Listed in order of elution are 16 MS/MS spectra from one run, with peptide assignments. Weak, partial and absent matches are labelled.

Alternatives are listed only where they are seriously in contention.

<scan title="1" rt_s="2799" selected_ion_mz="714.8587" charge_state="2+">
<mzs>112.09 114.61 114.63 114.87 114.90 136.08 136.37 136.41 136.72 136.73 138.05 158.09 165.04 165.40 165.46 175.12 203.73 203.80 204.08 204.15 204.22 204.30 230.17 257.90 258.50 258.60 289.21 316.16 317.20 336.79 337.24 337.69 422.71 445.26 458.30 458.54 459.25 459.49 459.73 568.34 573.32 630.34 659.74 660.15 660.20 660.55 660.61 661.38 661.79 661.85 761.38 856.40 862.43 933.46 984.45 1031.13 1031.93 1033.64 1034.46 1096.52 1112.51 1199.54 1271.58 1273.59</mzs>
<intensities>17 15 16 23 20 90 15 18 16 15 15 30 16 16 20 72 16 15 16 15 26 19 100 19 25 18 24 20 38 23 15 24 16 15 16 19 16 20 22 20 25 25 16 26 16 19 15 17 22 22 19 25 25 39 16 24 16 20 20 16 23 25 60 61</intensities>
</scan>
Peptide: (tmt)-SQQGMTAYGTR
Match confidence: 99%
Peptide ends: one end was not made by the enzyme
Peak labels:
112.09: imm. R-NH3
136.08: imm. Y
158.09: y1-NH3
175.12: y1
230.17: cleaved tag
289.21: a1
316.16: y3-NH3
317.20: b1
445.26: b2
573.32: b3
630.34: b4
761.38: b5
856.40: y8
862.43: b6
933.46: b7
984.45: y9
1096.52: b8
1112.51: y10

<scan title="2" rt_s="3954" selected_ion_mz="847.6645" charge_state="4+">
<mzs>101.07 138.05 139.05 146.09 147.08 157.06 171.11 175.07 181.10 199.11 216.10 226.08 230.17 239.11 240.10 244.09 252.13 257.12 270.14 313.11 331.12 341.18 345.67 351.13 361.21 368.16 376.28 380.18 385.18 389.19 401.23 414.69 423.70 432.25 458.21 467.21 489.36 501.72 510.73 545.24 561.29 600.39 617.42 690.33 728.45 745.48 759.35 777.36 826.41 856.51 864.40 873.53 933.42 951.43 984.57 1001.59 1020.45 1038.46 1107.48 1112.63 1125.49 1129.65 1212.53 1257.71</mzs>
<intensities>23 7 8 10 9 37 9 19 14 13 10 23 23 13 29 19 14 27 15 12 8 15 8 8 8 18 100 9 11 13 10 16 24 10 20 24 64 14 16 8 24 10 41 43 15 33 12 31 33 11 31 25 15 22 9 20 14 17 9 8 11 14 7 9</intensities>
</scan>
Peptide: (tmt)-MAEESSSSSSSSSPTAATSQQQQQQQLK(tmt) picked at isotope +1
Match confidence: 98%
Peak labels:
101.07: imm. Q
147.08: internal-SS-CO
157.06: internal-SS-H2O
171.11: internal-PT-CO
175.07: internal-SS
181.10: internal-PT-H2O
199.11: internal-PT
216.10: internal-SQ
230.17: cleaved tag
252.13: internal-PTA-H2O
257.12: internal-QQ
270.14: internal-PTA
341.18: internal-PTAA
361.21: b1
376.28: y1
385.18: internal-QQQ
432.25: b2
489.36: y2
561.29: b3
600.39: y3-NH3
617.42: y3
690.33: b4
728.45: y4-NH3
745.48: y4
759.35: b5-H2O
777.36: b5
856.51: y5-NH3
864.40: b6
873.53: y5
933.42: b7-H2O
951.43: b7
984.57: y6-NH3
1001.59: y6
1020.45: b8-H2O
1038.46: b8
1107.48: b9-H2O
1112.63: y7-NH3
1125.49: b9
1129.65: y7
1212.53: b10
1257.71: y8

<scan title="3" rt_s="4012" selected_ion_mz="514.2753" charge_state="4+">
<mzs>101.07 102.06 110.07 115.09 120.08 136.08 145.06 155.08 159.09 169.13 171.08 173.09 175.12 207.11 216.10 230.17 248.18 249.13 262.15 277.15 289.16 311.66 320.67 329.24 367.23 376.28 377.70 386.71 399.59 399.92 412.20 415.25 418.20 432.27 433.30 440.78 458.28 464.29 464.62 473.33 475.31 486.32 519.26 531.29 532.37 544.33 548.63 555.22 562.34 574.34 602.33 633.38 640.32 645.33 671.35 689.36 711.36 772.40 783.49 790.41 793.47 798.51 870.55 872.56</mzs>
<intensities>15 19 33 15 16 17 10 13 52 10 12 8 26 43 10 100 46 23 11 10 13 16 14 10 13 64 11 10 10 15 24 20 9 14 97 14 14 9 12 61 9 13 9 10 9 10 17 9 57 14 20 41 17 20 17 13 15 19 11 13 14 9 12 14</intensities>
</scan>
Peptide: (tmt)-VEGSSTASSGSQLAEGK(tmt) picked at isotope +1
Match confidence: 99%
Peak labels:
101.07: imm. Q
102.06: imm. E
230.17: cleaved tag
329.24: b1
376.28: y1
433.30: y2
458.28: b2
544.33: y3-H2O
562.34: y3
574.34: a4
602.33: b4
633.38: y4
671.35: b5-H2O
689.36: b5
772.40: b6-H2O
790.41: b6

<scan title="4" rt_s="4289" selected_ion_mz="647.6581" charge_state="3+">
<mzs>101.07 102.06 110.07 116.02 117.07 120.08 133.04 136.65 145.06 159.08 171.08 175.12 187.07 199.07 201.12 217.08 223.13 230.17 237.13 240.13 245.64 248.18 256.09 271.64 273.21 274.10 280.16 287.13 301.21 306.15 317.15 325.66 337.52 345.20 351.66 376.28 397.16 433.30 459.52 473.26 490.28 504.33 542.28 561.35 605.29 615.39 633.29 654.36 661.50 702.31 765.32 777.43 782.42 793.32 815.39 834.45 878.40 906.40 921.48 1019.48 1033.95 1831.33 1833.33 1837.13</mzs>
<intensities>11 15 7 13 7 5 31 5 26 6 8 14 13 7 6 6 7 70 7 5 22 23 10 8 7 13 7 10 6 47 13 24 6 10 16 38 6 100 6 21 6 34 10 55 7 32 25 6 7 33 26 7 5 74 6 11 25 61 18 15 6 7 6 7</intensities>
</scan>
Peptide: (tmt)-DQC(cam)C(cam)IISGESGAGK(tmt) picked at isotope +1
Match confidence: 99%
Peak labels:
101.07: imm. Q
102.06: imm. E
117.07: internal-SG-CO
133.04: imm. C(cam)
145.06: internal-SG
159.08: internal-GE-CO
187.07: internal-GE
199.07: internal-ES-H2O
201.12: internal-IS
217.08: internal-ES
230.17: cleaved tag
256.09: internal-SGE-H2O
274.10: internal-SGE
345.20: b1
376.28: y1
433.30: y2
473.26: b2
504.33: y3
561.35: y4
605.29: a3
633.29: b3
765.32: a4
777.43: y6
793.32: b4
834.45: y7
878.40: a5
906.40: b5
921.48: y8
1019.48: b6

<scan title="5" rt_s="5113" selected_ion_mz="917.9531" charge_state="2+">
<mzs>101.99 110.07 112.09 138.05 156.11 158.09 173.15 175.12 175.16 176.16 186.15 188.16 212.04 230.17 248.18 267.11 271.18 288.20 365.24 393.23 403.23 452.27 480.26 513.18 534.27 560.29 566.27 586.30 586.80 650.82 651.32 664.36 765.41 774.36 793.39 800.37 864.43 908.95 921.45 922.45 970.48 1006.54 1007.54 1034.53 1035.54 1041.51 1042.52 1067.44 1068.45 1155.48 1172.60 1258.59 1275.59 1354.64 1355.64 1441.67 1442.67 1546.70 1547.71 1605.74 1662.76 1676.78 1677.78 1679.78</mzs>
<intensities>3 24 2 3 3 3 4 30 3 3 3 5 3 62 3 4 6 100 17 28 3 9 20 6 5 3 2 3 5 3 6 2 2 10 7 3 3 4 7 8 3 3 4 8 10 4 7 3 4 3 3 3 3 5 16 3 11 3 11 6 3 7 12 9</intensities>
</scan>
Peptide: (tmt)-YSPSEAGLHEMDIR picked at isotope +1
Match confidence: 99%
Peak labels:
110.07: imm. H
112.09: imm. R-NH3
158.09: y1-NH3
175.12: y1
230.17: cleaved tag
267.11: internal-HE
271.18: y2-NH3
288.20: y2
365.24: a1
393.23: b1
403.23: y3
452.27: a2
480.26: b2
513.18: internal-HEMD
534.27: y4
586.30: b9++
586.80: b9++ M+1
650.82: b10++
651.32: b10++ M+1
664.36: b4
793.39: b5
800.37: y6
864.43: b6
908.95: p-NH3++
921.45: b7
922.45: b7 M+1
970.48: y8
1006.54: a8
1007.54: a8 M+1
1034.53: b8
1035.54: b8 M+1
1041.51: y9
1042.52: y9 M+1
1354.64: y12
1355.64: y12 M+1
1441.67: y13
1442.67: y13 M+1
1546.70: b12
1547.71: b12 M+1

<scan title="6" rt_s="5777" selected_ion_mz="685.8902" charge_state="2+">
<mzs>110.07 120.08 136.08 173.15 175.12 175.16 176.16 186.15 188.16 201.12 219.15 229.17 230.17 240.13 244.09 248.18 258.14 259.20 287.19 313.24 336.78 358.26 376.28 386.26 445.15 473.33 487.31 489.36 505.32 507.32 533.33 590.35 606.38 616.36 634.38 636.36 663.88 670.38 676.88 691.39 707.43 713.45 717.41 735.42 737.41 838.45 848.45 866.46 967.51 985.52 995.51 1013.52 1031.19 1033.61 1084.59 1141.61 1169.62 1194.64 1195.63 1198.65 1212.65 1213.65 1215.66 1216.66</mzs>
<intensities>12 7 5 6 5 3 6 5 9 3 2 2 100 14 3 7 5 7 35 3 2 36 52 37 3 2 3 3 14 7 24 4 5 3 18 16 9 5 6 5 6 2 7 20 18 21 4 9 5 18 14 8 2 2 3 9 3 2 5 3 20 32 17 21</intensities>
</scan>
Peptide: (tmt)-GVFTTMEK(tmt)
Match confidence: 99%
Peptide ends: one end was not made by the enzyme
Peak labels:
120.08: imm. F
230.17: cleaved tag
259.20: a1
287.19: b1
358.26: a2
376.28: y1
386.26: b2
487.31: y2-H2O
505.32: y2
533.33: b3
606.38: a4
616.36: b4-H2O
634.38: b4
636.36: y3
676.88: p-H2O++
707.43: a5
717.41: b5-H2O
735.42: b5
737.41: y4
838.45: y5
848.45: b6-H2O
866.46: b6
967.51: y6-H2O
985.52: y6
995.51: b7
1084.59: y7

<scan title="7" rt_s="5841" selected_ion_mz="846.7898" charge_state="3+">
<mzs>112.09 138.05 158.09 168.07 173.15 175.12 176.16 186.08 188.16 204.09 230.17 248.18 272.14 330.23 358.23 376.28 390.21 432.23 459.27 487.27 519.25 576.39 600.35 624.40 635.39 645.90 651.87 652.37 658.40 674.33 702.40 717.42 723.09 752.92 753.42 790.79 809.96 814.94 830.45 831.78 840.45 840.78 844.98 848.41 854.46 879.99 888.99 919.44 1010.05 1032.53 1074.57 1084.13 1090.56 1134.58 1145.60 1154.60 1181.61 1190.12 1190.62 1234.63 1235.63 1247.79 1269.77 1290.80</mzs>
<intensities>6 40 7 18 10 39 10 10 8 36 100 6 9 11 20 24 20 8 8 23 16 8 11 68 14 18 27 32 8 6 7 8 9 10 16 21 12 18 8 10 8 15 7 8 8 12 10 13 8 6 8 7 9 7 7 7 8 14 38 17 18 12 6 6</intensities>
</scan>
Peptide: (tmt)-QELTEK(tmt)DTTIASLEETNR picked at isotope +2
Match confidence: 99%
Peak labels:
112.09: imm. R-NH3
158.09: y1-NH3
175.12: y1
230.17: cleaved tag
272.14: y2-NH3
330.23: a1
358.23: b1
390.21: y3
459.27: a2
487.27: b2
519.25: y4
600.35: b3
651.87: b7++
652.37: b7++ M+1
702.40: b8++
752.92: b9++
753.42: b9++ M+1
830.45: b5
840.45: p-NH3+++
840.78: p-NH3+++ M+1
844.98: b11++
848.41: y7
879.99: b12-NH3++
919.44: y8
1032.53: y9
1234.63: y11
1235.63: y11 M+1

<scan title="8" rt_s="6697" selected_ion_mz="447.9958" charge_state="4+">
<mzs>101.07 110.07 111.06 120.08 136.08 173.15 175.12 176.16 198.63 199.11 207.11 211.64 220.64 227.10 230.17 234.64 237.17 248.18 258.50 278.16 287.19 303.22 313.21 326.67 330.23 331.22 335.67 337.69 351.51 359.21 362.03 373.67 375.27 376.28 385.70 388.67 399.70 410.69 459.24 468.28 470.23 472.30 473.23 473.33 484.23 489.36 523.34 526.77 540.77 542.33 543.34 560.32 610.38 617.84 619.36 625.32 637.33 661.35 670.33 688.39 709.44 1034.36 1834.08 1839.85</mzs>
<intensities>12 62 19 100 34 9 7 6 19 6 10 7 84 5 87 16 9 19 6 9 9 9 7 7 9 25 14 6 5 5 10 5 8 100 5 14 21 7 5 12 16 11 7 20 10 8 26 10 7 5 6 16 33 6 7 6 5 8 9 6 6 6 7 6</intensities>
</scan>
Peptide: no confident match

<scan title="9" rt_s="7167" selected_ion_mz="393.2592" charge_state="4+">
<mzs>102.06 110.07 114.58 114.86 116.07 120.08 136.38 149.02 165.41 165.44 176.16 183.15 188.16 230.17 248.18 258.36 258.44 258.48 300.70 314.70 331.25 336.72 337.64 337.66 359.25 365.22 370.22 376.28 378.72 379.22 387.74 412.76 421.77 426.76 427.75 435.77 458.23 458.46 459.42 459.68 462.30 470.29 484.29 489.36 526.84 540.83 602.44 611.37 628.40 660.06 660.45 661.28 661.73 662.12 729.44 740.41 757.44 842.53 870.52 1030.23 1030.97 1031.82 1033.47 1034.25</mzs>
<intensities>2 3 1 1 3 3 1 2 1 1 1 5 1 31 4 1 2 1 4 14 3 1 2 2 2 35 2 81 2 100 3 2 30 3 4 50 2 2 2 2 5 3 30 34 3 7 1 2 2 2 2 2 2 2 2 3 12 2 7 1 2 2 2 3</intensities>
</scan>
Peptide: (tmt)-RLEEIPLIK(tmt) picked at isotope +1
Match confidence: 99%
Peak labels:
102.06: imm. E
230.17: cleaved tag
314.70: b3++
359.25: y1-NH3
370.22: b4-H2O++
376.28: y1
379.22: b4++
426.76: b5-H2O++
435.77: b5++
484.29: b6++
489.36: y2
540.83: b7++
602.44: y3
611.37: b3-NH3
628.40: b3
729.44: a4
740.41: b4-NH3
757.44: b4
842.53: a5
870.52: b5

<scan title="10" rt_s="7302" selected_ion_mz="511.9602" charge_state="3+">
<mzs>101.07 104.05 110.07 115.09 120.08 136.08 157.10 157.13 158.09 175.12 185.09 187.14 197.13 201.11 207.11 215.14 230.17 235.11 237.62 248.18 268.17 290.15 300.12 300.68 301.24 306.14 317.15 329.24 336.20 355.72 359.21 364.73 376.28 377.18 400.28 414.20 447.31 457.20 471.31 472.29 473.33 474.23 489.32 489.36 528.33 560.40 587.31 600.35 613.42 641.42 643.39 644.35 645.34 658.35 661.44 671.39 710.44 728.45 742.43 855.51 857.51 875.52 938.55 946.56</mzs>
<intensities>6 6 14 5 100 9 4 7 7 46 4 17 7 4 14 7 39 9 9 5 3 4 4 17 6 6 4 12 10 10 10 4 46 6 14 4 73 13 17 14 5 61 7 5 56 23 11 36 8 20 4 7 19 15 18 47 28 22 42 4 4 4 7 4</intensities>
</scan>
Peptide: (tmt)-VAAGISFAIPSDR picked at isotope +1
Match confidence: 99%
Peak labels:
120.08: imm. F
157.10: internal-PS-CO
158.09: y1-NH3
175.12: y1
185.09: internal-PS
207.11: internal-SF-CO
230.17: cleaved tag
235.11: internal-SF
237.62: y4++
290.15: y2
300.12: internal-PSD
301.24: a1
306.14: internal-SFA
329.24: b1
377.18: y3
400.28: b2
457.20: y4-NH3
471.31: b3
474.23: y4
528.33: b4
587.31: y5
613.42: a5
641.42: b5
658.35: y6
710.44: b6-H2O
728.45: b6
857.51: b7-H2O
875.52: b7
946.56: b8

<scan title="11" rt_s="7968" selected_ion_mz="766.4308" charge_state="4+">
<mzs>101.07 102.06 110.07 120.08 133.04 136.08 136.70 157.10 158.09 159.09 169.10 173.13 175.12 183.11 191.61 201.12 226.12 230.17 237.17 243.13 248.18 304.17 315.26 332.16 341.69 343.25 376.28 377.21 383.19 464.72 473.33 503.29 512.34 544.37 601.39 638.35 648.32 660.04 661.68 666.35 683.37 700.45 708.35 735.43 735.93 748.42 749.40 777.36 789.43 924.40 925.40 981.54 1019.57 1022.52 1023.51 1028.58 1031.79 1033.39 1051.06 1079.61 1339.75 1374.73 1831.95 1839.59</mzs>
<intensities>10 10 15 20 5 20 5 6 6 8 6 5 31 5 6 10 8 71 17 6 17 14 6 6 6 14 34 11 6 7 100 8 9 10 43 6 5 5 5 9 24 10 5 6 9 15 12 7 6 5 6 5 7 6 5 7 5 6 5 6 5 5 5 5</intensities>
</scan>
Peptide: (tmt)-M(ox)PSFGVSAPGK(tmt)PSLEASLEVGAPK(tmt) picked at isotope +3
Match confidence: 90%
Peak labels:
102.06: imm. E
120.08: imm. F
226.12: internal-APG
230.17: cleaved tag
237.17: y2++
304.17: internal-FGV
376.28: y1
377.21: b1
473.33: y2
512.34: internal-PGK(tmt)
544.37: y3
601.39: y4
700.45: y5
708.35: b4
1022.52: b8
1051.06: b17-NH3++

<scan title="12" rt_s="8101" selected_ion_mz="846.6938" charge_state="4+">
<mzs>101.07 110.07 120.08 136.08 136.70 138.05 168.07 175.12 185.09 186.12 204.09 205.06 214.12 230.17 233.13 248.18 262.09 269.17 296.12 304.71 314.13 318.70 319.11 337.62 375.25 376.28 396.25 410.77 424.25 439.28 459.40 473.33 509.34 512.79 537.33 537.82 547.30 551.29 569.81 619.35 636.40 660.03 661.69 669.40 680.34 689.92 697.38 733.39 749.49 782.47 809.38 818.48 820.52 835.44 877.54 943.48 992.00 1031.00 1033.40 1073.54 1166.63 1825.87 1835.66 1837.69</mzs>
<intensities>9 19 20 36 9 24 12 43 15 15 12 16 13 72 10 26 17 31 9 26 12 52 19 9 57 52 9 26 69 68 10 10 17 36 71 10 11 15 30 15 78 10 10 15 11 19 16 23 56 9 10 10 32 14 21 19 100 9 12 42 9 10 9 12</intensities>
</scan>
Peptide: (tmt)-GHIVLAGM(ox)NVYPSEFENIK(tmt)EEYNVR picked at isotope +1
Match confidence: 99%
Peak labels:
110.07: imm. H
120.08: imm. F
136.08: imm. Y
175.12: y1
185.09: internal-PS
186.12: internal-NV-CO
205.06: internal-GM(ox)
214.12: internal-NV
230.17: cleaved tag
262.09: internal-M(ox)N
269.17: b3++
296.12: internal-PSE-H2O
314.13: internal-PSE
318.70: b4++
319.11: internal-GM(ox)N
375.25: b5++
396.25: a2
410.77: b6++
424.25: b2
439.28: b7++
509.34: a3
512.79: b8++
537.33: b3
551.29: y4
569.81: b9++
619.35: b10++
636.40: b4
680.34: y5
697.38: y9++
749.49: b5
809.38: y6
820.52: b6
835.44: y11++
877.54: b7
943.48: y13++
992.00: y14++
1073.54: y15++
1166.63: y7

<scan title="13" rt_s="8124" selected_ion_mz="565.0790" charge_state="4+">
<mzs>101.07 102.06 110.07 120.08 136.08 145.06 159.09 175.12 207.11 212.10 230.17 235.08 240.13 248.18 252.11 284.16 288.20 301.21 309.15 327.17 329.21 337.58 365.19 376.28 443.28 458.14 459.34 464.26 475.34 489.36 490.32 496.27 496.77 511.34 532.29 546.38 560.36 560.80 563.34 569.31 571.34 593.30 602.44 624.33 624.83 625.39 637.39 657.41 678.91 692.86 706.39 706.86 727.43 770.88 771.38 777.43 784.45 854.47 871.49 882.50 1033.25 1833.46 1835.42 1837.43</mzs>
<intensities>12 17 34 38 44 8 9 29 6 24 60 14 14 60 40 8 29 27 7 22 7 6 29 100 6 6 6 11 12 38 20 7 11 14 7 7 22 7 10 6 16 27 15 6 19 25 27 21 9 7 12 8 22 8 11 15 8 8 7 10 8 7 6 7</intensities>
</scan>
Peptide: (tmt)-NVQPWHAGQYEILLK(tmt) picked at isotope +3
Match confidence: 90%
Peak labels:
101.07: imm. Q
102.06: imm. E
110.07: imm. H
136.08: imm. Y
159.09: imm. W
230.17: cleaved tag
376.28: y1
443.28: b2
489.36: y2
496.27: b6++
496.77: b6++ M+1
571.34: b3
602.44: y3
624.33: b9++
624.83: b9++ M+1
854.47: b5

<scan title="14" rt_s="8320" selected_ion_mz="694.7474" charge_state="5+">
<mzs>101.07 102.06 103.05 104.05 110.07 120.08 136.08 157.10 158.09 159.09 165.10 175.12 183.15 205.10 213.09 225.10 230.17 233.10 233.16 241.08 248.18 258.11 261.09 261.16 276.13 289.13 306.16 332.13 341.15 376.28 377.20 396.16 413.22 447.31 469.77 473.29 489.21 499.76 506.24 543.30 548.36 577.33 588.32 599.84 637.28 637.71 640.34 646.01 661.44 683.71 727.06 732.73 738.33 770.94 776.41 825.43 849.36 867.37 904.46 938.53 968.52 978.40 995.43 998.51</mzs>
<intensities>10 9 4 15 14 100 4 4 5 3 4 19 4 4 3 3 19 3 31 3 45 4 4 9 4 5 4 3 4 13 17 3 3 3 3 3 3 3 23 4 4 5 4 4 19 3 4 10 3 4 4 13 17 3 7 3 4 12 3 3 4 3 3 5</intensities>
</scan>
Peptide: (tmt)-FLSNGHVTIPGQQDK(tmt)DMFQETMEAMR picked at isotope +1
Match confidence: 90%
Peak labels:
101.07: imm. Q
102.06: imm. E
104.05: imm. M
110.07: imm. H
120.08: imm. F
158.09: y1-NH3
175.12: y1
205.10: internal-TM-CO
230.17: cleaved tag
233.10: internal-TM
258.11: internal-QE
261.09: internal-ME
276.13: internal-FQ
289.13: y2-NH3
306.16: y2
332.13: internal-MEA
377.20: y3
396.16: internal-SNGH
473.29: internal-DK(tmt)
489.21: y4-NH3
506.24: y4
543.30: b8++
588.32: internal-DK(tmt)D
599.84: b9++
637.28: y5
732.73: b16+++
738.33: y6
776.41: b17+++
825.43: b18+++
849.36: y7-H2O
867.37: y7
978.40: y8-NH3
995.43: y8

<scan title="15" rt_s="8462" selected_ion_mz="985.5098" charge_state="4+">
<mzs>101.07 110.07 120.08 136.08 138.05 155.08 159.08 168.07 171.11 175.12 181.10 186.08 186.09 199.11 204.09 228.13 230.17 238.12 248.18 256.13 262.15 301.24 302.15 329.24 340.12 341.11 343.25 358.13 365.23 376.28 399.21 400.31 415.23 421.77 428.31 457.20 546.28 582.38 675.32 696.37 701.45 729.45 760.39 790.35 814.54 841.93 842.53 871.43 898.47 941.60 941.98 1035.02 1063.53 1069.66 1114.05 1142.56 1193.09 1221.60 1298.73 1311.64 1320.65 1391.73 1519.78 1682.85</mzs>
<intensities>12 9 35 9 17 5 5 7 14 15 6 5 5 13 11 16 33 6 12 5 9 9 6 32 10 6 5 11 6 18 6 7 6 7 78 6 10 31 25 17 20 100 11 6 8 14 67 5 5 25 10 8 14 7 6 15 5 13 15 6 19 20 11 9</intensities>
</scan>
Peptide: (tmt)-VVPGFIVQGGDPTGTGTGGESIYGAPFK(tmt)DEFHSR picked at isotope +1
Match confidence: 99%
Peak labels:
101.07: imm. Q
110.07: imm. H
120.08: imm. F
136.08: imm. Y
155.08: internal-PG
159.08: internal-TG
171.11: internal-PT-CO
175.12: y1
181.10: internal-PT-H2O
186.09: internal-QG
199.11: internal-PT
228.13: internal-VQ
230.17: cleaved tag
238.12: internal-PTG-H2O
256.13: internal-PTG
262.15: y2
301.24: a1
302.15: internal-PGF
329.24: b1
358.13: internal-QGGD
399.21: y3
400.31: a2
415.23: internal-PGFI
428.31: b2
546.28: y4
582.38: b4
675.32: y5
696.37: y9++
701.45: a5
729.45: b5
760.39: y11++
790.35: y6
814.54: a6
841.93: y12++
842.53: b6
898.47: y13++
941.60: b7
941.98: y14++
1035.02: y16++
1063.53: y17++
1069.66: b8
1114.05: y18++
1142.56: y19++
1193.09: y20++
1221.60: y21++
1298.73: b11
1311.64: y23-H2O++
1320.65: y23++
1391.73: y9
1519.78: y11
1682.85: y12

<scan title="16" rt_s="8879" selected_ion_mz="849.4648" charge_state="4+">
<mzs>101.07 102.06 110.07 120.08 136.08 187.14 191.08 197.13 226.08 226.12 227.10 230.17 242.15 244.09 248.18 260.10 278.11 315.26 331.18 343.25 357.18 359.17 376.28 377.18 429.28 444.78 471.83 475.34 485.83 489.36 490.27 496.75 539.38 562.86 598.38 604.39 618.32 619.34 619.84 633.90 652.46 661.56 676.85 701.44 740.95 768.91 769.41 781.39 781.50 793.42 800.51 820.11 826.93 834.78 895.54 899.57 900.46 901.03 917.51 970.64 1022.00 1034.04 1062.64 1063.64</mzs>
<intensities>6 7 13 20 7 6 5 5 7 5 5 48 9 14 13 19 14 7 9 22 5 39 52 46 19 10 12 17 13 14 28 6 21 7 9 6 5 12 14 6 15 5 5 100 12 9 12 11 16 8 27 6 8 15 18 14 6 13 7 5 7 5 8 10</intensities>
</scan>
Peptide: (tmt)-IPVIENLGATLDQFDAIDFSDNEIRK(tmt) picked at isotope +3
Match confidence: 85%
Peak labels:
101.07: imm. Q
102.06: imm. E
120.08: imm. F
230.17: cleaved tag
242.15: internal-LGA
315.26: a1
343.25: b1
357.18: internal-IEN
376.28: y1
444.78: y5++
539.38: b3
619.34: y8++
619.84: y8++ M+1
652.46: b4
676.85: y9++
768.91: y11++
769.41: y11++ M+1
781.50: b5
895.54: b6

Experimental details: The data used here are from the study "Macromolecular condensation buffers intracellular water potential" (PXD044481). The biological material was derived from Mus musculus. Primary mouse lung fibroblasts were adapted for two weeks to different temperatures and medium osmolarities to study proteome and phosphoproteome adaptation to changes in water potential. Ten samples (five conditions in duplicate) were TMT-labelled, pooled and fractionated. Conditions of this sample: material: primary lung fibroblasts; tmt channels: control, hypoosmotic, hyperosmotic, low temperature, high temperature (duplicates) mixed in one run. Proteolysis: trypsin. Which instrument and fragmentation? Q Exactive and HCD.